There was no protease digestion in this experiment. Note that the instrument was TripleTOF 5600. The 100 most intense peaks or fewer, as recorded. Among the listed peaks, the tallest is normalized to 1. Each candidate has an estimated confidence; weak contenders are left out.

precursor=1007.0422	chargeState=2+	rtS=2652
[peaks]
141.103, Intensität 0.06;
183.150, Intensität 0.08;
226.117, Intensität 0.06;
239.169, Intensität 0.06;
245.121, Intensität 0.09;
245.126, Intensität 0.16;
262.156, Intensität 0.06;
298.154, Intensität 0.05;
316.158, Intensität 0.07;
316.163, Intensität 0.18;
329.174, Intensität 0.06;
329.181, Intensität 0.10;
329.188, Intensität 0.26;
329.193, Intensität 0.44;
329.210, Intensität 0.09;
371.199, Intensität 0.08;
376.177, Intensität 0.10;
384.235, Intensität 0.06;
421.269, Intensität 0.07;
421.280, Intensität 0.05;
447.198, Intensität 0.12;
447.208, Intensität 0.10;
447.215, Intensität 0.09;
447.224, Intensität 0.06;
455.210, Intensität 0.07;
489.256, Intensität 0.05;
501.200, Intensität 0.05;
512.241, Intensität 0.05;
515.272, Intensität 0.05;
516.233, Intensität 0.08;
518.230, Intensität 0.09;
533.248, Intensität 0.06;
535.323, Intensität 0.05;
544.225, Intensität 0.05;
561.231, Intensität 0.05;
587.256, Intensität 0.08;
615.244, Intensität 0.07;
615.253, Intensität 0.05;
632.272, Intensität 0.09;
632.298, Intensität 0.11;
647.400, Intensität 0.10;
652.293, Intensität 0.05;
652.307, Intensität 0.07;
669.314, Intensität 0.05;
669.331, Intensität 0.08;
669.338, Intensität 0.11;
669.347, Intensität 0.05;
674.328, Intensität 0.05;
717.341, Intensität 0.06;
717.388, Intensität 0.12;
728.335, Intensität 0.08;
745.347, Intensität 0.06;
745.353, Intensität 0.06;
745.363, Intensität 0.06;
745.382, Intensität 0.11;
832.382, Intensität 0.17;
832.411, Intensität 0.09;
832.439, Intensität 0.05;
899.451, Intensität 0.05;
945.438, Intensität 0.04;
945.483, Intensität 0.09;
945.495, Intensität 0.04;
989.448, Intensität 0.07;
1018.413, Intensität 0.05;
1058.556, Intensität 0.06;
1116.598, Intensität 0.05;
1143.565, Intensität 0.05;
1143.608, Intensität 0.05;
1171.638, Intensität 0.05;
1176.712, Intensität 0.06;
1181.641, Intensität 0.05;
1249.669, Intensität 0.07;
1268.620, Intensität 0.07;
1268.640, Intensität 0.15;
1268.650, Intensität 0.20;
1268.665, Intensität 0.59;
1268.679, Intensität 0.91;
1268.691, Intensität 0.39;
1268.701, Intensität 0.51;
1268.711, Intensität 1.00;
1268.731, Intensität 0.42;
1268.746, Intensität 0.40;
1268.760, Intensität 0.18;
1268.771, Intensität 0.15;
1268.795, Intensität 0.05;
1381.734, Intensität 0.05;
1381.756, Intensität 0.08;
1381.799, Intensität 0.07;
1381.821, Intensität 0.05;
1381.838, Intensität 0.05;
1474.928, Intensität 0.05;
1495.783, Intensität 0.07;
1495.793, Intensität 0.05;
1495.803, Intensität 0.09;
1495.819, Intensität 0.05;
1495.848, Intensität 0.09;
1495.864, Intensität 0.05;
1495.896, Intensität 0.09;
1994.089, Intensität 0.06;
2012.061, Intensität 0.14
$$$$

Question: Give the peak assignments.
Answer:
329.193  y3
669.331  y6
832.382  y7
945.483  y8
1058.556  y9
1171.638  y10
1268.701  y11
1381.799  y12
1495.819  y13
316.163  b3
447.208  b4
518.230  b5
632.298  b6
745.363  b7
1181.641  b11
652.307  y6-NH3
298.154  b3-H2O
615.253  b6-NH3
728.335  b7-NH3
141.103  a2
674.328  int PFMANI

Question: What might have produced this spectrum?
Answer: APFMANIPLLLYPQDGPR, confident, 99%

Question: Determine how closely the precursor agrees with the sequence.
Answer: Error in ppm: +7.2 (calculated m/z 1007.0350).